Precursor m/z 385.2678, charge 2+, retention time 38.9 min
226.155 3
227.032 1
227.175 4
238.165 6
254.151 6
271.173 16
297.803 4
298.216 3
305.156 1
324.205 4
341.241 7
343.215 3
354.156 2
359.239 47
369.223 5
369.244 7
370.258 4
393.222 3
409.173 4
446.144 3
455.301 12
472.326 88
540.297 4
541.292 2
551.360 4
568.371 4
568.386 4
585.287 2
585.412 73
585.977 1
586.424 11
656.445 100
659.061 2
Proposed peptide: LALLALR
Confidence: confident, 99%
Modifications: none; Calculated monoisotopic mass: 768.5222 Da; Intensity explained: 78%; Backbone bonds with an ion: 4 of 6; From protein: histidine kinase (phoR, A0A0H3C6G0); Residues: 184-190; Protein's organism: Caulobacter vibrioides; Precursor neutral mass: 768.521 Da; Order taken from the database: A5-R7
Ion assignments: y(6) = 656.445, y(4) = 472.326, y(5) = 585.412, y(3) = 359.239, y(2)-NH3 = 271.173, y(4)-NH3 = 455.301, internal LL = 227.175, y(5)-NH3 = 568.386, b(3) = 298.216

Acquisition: Organism: Caulobacter vibrioides NA1000. Conditions of this sample: strain: NA1000; material: whole cells. enzyme=trypsin. Measurements were performed with timsTOF Pro as the instrument.